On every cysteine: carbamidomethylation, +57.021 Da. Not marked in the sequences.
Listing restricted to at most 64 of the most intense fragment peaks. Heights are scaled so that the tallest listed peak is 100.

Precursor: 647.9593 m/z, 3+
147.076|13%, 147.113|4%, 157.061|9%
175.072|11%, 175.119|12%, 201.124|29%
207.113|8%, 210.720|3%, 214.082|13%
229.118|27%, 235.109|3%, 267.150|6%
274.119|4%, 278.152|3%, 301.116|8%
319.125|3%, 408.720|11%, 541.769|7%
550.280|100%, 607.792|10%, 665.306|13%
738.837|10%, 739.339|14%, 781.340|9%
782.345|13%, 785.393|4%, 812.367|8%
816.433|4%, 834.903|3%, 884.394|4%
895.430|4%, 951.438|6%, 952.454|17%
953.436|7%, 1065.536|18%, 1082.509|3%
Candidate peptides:
* SSGSFFDDPADENERLR - 99%
Modifications: none
Chemical formula: C81H120N24O32
Calculated monoisotopic mass: 1940.8500 Da
Share of listed intensity explained: 61%
Bond coverage: 8 of 16
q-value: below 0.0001
Observed mass: 1940.856 Da
Matched peaks: a2 = 147.076 | b2-H2O = 157.061 | b2 = 175.072 | y1 = 175.119 | int SF-CO = 207.113 | b3-H2O = 214.082 | int SF = 235.109 | b4-H2O = 301.116 | b4 = 319.125 | y6++ = 408.720 | y9-NH3++ = 541.769 | y9++ = 550.280 | y10++ = 607.792 | y11++ = 665.306 | y12++ = 738.837 | y12++ isotope = 739.339 | y13++ = 812.367 | y6 = 816.433

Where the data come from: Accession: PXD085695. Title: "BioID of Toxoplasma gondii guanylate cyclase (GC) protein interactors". The sample was prepared from Toxoplasma gondii RH. Sample conditions: strain: RH; material: tachyzoites (purified from human foreskin fibroblasts); treatment: biotin 160 µM; time: 18 h; medium: D10 medium on human foreskin fibroblasts; extract: streptavidin pull-down of biotinylated proteins, on-bead trypsin digest. Digested with trypsin. These spectra were measured on Q Exactive.